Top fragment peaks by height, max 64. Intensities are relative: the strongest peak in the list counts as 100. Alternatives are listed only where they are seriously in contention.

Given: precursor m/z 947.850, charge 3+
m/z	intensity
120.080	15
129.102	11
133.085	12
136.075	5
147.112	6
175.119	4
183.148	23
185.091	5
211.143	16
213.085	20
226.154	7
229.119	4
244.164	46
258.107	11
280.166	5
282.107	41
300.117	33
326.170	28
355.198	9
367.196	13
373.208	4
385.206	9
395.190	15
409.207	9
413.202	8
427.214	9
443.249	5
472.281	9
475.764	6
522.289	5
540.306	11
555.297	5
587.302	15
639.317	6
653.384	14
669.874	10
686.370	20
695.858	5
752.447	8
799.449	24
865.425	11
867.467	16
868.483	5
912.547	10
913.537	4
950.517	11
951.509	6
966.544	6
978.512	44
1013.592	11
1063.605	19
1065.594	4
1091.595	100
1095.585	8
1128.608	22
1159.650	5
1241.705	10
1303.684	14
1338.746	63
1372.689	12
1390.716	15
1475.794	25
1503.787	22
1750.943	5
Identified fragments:
y1 +K: 147.11
y2 +P: 244.16
y3 +E: 373.21
y4 +V: 472.28
y5 +D: 587.30
y6 +V: 686.37
y7 +L: 799.45
y8 +L: 912.55
y9 +T: 1013.59
y10 +D: 1128.61
y11 +L: 1241.71
y12 +P: 1338.75
y12^2: 669.87
y16: 1750.94
b5: 555.30
b7 +YF: 865.43
b8 +I: 978.51
b9 +L: 1091.60
b11 +PD: 1303.68
b12 +S: 1390.72
b12^2: 695.86
b13 +L: 1503.79
y1-18: 129.10
y2-18: 226.15
y3-18: 355.20
y16-17^2: 867.47
b12-18: 1372.69
a8: 950.52
a9: 1063.61
a13: 1475.79
LP-28 internal: 183.15
PD-28 internal: 185.09
LP internal: 211.14
PD internal: 213.09
LD internal: 229.12
PDS-18 internal: 282.11
PDS internal: 300.12
LPD internal: 326.17
LPDS internal: 413.20
PLDT internal: 427.21
LDTL internal: 443.25
PLDTLL internal: 653.38
immonium F: 120.08
immonium Y: 136.08
Top candidate: GNNIRYFILPDSLPLDTLLVDVEPK (0.99)
Modified residues: none | Explained intensity: 84% | Protein's organism: Homo sapiens

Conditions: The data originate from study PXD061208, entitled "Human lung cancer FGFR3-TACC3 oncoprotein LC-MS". The biological material was derived from Homo sapiens. Cleaved with trypsin. The peptide ions were fragmented by HCD; the mass spectrometer was Orbitrap Exploris 480.